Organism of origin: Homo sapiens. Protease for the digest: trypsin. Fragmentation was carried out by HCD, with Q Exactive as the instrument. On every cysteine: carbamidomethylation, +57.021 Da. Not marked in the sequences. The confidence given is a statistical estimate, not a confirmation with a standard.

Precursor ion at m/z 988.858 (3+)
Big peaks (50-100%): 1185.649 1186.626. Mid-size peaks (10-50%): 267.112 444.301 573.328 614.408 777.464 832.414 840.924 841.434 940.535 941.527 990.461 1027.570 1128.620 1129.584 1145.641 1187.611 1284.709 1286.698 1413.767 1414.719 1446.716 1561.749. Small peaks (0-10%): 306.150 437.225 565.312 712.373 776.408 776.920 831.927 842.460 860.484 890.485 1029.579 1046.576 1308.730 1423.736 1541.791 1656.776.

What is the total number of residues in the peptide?
The peptide has 27 residues.

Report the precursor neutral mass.
A neutral mass of 2963.552 Da follows from (m/z − 1.00728) × 3.

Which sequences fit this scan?
EHGLKPVVGEVYDQEVGTSYYAVAVVR (high, 99%)

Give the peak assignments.
1185.649,y11
1284.709,y12
1027.570,y9
1128.620,y10
777.464,y7
940.535,y8
840.924,b15 2+
1413.767,y13
1145.641,b11
444.301,y4
267.112,b2
614.408,y6
832.414,b15-NH3 2+
573.328,b11 2+
712.373,b13 2+
831.927,b15-H2O 2+
776.408,b14 2+
437.225,b4
1423.736,b13
1308.730,b12
1046.576,b10
1541.791,y14
565.312,b5

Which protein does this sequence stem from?
Melanotransferrin (MELTF, P08582), residues 88 to 114.

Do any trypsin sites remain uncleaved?
Missed sites: 0.

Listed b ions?
b2, b4, b5, b10, b11, b12, b13, b14 and b15.

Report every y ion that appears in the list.
y4, y6, y7, y8, y9, y10, y11, y12, y13 and y14.